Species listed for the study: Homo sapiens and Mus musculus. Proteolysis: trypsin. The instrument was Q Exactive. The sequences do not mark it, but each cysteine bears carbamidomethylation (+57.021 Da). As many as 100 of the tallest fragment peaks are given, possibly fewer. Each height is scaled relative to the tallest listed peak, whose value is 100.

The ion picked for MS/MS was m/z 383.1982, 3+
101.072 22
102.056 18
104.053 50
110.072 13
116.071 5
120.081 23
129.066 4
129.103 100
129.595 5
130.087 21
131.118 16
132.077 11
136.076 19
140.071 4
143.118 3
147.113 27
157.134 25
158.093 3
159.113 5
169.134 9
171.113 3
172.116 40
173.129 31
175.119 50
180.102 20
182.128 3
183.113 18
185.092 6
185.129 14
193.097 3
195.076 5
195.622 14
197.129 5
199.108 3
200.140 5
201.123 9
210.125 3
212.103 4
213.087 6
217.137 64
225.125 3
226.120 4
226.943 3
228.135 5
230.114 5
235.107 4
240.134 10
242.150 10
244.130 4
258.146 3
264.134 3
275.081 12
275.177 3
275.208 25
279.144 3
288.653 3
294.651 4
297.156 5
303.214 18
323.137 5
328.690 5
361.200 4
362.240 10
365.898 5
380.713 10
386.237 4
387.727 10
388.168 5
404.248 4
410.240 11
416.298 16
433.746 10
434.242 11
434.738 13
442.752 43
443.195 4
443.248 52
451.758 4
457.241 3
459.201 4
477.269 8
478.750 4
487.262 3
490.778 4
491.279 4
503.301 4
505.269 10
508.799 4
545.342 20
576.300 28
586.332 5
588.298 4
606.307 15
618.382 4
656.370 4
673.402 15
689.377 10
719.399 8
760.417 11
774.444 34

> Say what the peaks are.
147.11 = y1 +K | 275.21 = y2 +K | 195.62 = y3++ +D | 505.27 = y4 +D | 576.30 = y5 +A | 288.65 = y5++ | 689.38 = y6 +L | 760.42 = y7 +A | 380.71 = y7++ | 275.08 = b2 +NC | 388.17 = b3 +L | 459.20 = b4 +A | 129.10 = y1-H2O | 130.09 = y1-NH3 | 129.60 = y2-NH3++ | 244.13 = y4-H2O++

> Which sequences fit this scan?
NCLALADDKK (0.99)